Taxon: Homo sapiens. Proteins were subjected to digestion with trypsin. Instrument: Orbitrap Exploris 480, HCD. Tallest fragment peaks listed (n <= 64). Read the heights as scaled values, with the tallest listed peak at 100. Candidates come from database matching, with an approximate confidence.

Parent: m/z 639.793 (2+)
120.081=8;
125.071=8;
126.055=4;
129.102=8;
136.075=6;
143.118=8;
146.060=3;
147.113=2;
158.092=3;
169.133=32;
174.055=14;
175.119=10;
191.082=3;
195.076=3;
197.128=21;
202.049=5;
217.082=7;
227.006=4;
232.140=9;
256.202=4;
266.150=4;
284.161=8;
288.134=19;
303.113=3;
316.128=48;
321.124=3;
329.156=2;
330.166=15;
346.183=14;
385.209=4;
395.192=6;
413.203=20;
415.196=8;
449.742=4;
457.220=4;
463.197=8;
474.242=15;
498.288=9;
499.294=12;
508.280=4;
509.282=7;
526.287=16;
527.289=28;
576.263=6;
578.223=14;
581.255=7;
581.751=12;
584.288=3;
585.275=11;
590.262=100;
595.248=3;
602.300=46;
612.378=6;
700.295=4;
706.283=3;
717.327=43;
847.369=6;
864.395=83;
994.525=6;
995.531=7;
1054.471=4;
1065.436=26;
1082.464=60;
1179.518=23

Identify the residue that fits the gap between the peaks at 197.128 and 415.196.
The gap equals 218.068 and corresponds to tryptophan (W) with dioxidation, which has a residue mass of 218.069.

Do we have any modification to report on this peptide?
Yes, specifically dioxidation on W3.

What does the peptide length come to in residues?
10 residues long.

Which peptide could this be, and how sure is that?
VPW(diox)FDQQNGR
Confidence: 0.90
Other candidates: -

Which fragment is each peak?
120.081,imm(F)
158.092,y1-NH3
169.133,a2
175.119,y1
197.128,b2
232.140,y2
288.134,internal PW(diox)-CO
316.128,internal PW(diox)
329.156,y3-NH3
346.183,y3
415.196,b3
457.220,y4-NH3
463.197,internal PW(diox)F
474.242,y4
578.223,internal PW(diox)FD
581.255,y9-H2O²⁺
581.751,y9-NH3²⁺
585.275,y5-NH3
590.262,y9²⁺
602.300,y5
700.295,y6-NH3
706.283,internal PW(diox)FDQ
717.327,y6
847.369,y7-NH3
864.395,y7
1065.436,y8-NH3
1082.464,y8
1179.518,y9